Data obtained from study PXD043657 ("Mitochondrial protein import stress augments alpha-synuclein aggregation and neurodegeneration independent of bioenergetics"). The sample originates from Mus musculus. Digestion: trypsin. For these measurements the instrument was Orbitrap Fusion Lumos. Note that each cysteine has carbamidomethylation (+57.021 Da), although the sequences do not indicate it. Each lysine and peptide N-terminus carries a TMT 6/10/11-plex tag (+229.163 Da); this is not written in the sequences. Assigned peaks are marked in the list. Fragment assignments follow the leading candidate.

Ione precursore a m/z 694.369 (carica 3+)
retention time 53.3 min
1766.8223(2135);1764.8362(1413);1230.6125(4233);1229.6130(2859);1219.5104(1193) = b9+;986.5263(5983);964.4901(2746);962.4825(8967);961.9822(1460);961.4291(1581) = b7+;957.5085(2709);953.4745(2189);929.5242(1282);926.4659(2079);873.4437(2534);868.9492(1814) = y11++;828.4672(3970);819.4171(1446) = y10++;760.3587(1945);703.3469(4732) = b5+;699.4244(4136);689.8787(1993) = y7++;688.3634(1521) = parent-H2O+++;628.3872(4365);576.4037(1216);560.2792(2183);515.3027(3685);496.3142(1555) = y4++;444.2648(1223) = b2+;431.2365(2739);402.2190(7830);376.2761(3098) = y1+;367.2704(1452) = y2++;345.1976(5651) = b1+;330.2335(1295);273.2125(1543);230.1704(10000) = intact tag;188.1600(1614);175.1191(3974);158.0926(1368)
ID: DVGSDEEEEEKK 0.99
Modified residues: only the fixed ones | Calculated mass: 2080.0780 Da | Cleavages seen: 8 of 11 | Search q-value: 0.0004 | Protein: Heat shock protein HSP 90-alpha (Hsp90aa1, P07901) | Residues: 260-271 | Measured neutral mass: 2080.085 Da | Specificity: one end was not made by the enzyme